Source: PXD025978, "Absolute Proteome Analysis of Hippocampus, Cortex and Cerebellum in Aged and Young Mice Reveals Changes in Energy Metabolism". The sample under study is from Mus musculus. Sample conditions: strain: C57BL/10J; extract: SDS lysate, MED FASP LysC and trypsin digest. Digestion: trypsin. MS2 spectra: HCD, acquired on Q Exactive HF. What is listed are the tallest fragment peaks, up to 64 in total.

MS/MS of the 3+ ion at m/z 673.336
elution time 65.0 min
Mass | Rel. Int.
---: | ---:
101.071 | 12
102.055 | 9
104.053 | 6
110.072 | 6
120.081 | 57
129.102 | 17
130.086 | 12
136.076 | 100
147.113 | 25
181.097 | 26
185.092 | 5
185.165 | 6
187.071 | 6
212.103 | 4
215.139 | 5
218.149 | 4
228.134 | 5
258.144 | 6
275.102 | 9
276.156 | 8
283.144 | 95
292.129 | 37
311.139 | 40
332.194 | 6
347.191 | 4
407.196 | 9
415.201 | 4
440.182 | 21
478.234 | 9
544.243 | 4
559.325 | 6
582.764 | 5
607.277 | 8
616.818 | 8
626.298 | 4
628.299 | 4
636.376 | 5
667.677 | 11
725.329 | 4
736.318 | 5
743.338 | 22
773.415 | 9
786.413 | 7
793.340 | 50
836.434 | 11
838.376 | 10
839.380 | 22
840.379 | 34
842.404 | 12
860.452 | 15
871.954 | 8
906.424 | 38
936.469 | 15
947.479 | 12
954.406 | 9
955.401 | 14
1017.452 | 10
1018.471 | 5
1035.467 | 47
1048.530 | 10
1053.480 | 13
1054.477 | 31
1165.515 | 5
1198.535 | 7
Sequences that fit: {"SPMVEQAVQTSSVDNLNAK": "99%"}
PTMs: none
Calculated monoisotopic mass: 2016.9786 Da
Backbone bonds with an ion: 13 of 18
Source protein: Protein LSM14 homolog B (Lsm14b, Q8CGC4)
Location: 154-172
Protein's organism: Mus musculus
Precursor neutral mass: 2016.986 Da
Residues the ladder does not order: S1-P2, M3-V4, Q6-A7, V13-D14, N15-L16
Identified fragments:
147.113 → y1
218.149 → y2
332.194 → y3
559.325 → y5
773.415 → y7
860.452 → y8
947.479 → y9
1048.530 → y10
185.092 → b2
415.201 → b4
544.243 → b5
743.338 → b7
842.404 → b8
129.102 → y1-18
130.086 → y1-17
725.329 → b7-18
1054.477 → b10-17
101.071 → Imm-Q
102.055 → Imm-E
104.053 → Imm-M
Looks chimeric with: FYELGEEAMEK [z=2] - y2 276.156, b2 311.139, y3 407.196, b3 440.182, y4 478.234, y5 607.277, y6 736.318, y7 793.340, y8 906.424, y9 1035.467, y10 1198.535